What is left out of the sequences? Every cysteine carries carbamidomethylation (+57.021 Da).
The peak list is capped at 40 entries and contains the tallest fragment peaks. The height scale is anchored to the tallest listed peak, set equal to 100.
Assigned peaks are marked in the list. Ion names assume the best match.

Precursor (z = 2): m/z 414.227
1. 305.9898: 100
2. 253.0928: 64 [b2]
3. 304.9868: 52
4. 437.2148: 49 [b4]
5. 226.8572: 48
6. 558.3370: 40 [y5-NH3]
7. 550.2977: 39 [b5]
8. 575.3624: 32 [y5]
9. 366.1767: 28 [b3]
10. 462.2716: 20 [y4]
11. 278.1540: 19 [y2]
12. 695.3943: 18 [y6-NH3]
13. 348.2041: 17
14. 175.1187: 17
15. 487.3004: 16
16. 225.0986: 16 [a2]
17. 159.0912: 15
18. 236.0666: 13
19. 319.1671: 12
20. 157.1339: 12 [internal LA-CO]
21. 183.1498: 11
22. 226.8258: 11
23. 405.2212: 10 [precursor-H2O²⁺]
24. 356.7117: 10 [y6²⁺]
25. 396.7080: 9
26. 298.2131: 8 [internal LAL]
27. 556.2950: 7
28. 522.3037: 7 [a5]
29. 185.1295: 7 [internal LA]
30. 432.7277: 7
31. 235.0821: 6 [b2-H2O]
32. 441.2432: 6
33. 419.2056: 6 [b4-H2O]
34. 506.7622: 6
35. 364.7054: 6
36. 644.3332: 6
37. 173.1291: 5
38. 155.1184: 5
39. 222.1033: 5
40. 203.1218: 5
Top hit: DHLALMK
Reliability: confident
Intensity explained: 51%
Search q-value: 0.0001
Source protein: Ribosomal RNA large subunit methyltransferase K/L (rlmL, Q8XDB2)
Species: Escherichia coli
Neutral mass: 826.439 Da
Order not fixed by the main ion series: M6-K7

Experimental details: The sample material stems from Escherichia coli. Experimental condition: material: cells. enzyme=trypsin. The peptide ions were fragmented by HCD.